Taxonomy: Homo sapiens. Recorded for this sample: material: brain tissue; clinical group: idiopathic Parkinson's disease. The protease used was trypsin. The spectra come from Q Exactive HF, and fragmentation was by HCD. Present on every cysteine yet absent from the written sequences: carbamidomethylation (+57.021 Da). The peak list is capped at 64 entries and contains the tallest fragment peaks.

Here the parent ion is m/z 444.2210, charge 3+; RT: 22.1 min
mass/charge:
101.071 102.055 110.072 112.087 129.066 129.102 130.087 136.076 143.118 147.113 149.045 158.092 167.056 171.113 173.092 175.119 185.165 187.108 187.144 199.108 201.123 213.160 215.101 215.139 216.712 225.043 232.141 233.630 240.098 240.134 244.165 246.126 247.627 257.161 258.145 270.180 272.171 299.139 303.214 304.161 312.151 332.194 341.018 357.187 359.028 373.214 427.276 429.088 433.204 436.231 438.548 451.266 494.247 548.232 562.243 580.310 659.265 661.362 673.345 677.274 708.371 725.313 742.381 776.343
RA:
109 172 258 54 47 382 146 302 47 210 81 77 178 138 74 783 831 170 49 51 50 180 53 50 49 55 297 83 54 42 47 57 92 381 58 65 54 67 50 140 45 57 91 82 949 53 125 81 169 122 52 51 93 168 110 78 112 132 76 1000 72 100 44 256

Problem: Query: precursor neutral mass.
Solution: 1329.641 Da, where the mass equals 3 times (m/z − 1.00728).

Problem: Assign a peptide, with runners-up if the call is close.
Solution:
* RAEHEQEYIR	almost certain, 99%

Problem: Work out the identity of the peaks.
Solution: 175.119 is y1, 451.266 is y3, 580.310 is y4, 708.371 is y5, 357.187 is b3, 494.247 is b4, 247.627 is b4++, 312.151 is b5++, 158.092 is y1-NH3, 438.548 is prec-NH3+++, 101.071 is imm Q, 102.055 is imm E, 110.072 is imm H, 112.087 is imm R-NH3, 136.076 is imm Y
Looks chimeric with: LVEDEER/2 at m/z 445.22, with 213.160 is b2, 304.161 is y2, 433.204 is y3, 548.232 is y4, 677.274 is y5, 776.343 is y6